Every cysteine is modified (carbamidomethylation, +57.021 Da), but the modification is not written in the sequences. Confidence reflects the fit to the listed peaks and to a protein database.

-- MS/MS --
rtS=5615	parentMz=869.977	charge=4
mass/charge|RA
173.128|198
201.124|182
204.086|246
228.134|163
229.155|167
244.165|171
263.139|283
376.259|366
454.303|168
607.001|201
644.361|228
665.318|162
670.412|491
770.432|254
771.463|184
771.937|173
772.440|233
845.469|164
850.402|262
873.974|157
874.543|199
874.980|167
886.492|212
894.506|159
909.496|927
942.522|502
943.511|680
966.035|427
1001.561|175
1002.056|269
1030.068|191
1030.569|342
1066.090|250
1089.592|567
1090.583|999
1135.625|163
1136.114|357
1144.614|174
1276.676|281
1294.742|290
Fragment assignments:
173.128 y3++ +VVK
670.412 y6+ +PLD
771.463 y7+ +T
886.492 y8+ +N[Deamidated]
943.511 y9+ +G
1090.583 y10+ +F
1276.676 y12+ +SV
850.402 b8+
644.361 b12++
771.937 b15++ +VGV
845.469 b16++ +F
873.974 b17++ +G
909.496 b18++ +A
966.035 b19++ +I
1001.561 b20++ +A
1030.068 b21++ +G
1144.614 b24++ +AAS
229.155 y2-NH3+
1135.625 b24-H2O++
1136.114 b24-NH3++
772.440 b15++ isotope
1002.056 b20++ isotope
1030.569 b21++ isotope
First choice: GDDHTKPVPKLVVGVFGAIAGAASVFGN[Deamidated]TPLDVVK [95%]
Calculated monoisotopic mass: 3475.8715 Da | Matched intensity: 63% | Cleavages seen: 17 of 34 | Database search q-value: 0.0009 | From protein: Citrate transport protein (sea, Q7KSQ0) | Position in protein: 219-253 | Taxon: Drosophila melanogaster | Precursor neutral mass: 3475.879 Da | Residues the ladder does not order: G1-V8, P9-V12, V13-V15, P30-D32, V33-K35

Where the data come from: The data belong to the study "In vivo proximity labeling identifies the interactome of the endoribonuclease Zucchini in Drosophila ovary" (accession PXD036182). The sample originates from Drosophila melanogaster. Experimental condition: material: ovary; genotype: transgenic Zucchini-TurboID; treatment: bait: Zucchini-TurboID; extract: streptavidin-enriched biotinylated peptides. The digestion used trypsin. The instrument in this experiment was Orbitrap Eclipse; ions were fragmented by HCD.